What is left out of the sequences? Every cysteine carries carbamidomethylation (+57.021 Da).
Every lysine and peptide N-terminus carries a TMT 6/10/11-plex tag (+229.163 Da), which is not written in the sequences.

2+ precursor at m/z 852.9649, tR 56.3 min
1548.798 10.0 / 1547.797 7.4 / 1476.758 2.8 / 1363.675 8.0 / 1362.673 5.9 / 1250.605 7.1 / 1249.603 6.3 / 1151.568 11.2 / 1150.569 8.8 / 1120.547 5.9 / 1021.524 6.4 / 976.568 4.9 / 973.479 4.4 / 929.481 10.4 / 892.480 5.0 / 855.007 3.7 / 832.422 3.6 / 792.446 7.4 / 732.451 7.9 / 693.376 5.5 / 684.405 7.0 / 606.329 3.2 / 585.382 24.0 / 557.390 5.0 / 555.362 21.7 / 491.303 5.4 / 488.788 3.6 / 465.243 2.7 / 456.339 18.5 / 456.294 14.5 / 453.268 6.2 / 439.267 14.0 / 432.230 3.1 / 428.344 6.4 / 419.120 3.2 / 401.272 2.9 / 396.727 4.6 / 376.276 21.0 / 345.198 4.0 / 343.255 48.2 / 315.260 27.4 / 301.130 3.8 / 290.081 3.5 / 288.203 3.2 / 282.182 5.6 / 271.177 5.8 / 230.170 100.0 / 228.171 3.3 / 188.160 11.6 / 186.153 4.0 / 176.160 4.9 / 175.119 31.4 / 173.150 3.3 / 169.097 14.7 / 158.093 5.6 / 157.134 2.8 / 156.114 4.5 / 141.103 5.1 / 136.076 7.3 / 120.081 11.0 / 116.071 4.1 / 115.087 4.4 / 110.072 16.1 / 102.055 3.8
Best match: LIEFCEEVPALR
Assignment confidence: 0.99
Error: +1.9 ppm | Matched intensity: 69% | From protein: Interferon-activable protein 211 (Ifi211, P0DOV1) | Species: Mus musculus | Observed mass: 1703.915 Da | Order not shown by the fragments: P9-A10
Peak labels:
* 102.055 = imm(E)
* 120.081 = imm(F)
* 141.103 = int. PA-CO
* 158.093 = y(1)-NH3
* 169.097 = int. PA
* 175.119 = y(1)
* 230.170 = intact tag
* 271.177 = y(2)-NH3
* 282.182 = int. PAL
* 288.203 = y(2)
* 290.081 = int. CE
* 315.260 = a(1)
* 343.255 = b(1)
* 419.120 = int. CEE
* 428.344 = a(2)
* 439.267 = y(4)-NH3
* 456.294 = y(4)
* 456.339 = b(2)
* 555.362 = y(5)
* 557.390 = a(3)
* 585.382 = b(3)
* 684.405 = y(6)
* 732.451 = b(4)
* 892.480 = b(5)
* 973.479 = y(8)
* 1021.524 = b(6)
* 1120.547 = y(9)
* 1150.569 = b(7)
* 1151.568 = b(7) M+1
* 1362.673 = y(11)
* 1363.675 = y(11) M+1

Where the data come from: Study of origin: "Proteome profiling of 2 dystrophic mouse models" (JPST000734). Origin (species): Mus musculus. Conditions of this sample: strain: C57BL/6 background; material: tibialis anterior muscle; health: mixed: healthy and Duchenne muscular dystrophy models; time: 16 weeks of age; multiplexed genotypes: wild type, mdx, mdx52 (3 mice each); fraction: IEF fraction 34. Digestion protease: trypsin. Precursors were fragmented using HCD; instrument: Q Exactive.